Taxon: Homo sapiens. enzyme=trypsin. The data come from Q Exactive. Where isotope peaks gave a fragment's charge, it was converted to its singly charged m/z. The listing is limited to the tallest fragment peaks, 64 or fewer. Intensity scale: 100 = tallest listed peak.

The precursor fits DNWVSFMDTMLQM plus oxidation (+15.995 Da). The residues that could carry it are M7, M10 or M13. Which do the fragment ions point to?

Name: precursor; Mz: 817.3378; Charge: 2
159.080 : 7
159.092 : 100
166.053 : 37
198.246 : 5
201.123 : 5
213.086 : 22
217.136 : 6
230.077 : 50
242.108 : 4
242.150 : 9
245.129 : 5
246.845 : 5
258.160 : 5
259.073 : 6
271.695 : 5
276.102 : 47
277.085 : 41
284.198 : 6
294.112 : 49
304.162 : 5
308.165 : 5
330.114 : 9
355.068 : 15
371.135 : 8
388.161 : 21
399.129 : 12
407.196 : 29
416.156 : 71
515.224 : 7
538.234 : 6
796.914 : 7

M13 is the site: DNWVSFMDTMLQM(+15.99). On the basis of y1+ at 166.053, y2+ at 294.112 and y3+ at 407.196, the site that fits is M13, not M10. What is seen for y1+ at 166.053, y2+ at 294.112 and y3+ at 407.196 fits M13 and does not fit M7.

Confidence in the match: secure
Ions assigned:
- y1+, 166.053
- y2+, 294.112
- y3+, 407.196
- y4+, 538.234
- b2+, 230.077
- b3+, 416.156
- b4+, 515.224
- y2-H2O+, 276.102
- y2-NH3+, 277.085
- b3-NH3+, 399.129
- a3+, 388.161
- internal LQ, 242.150
- imm. W, 159.092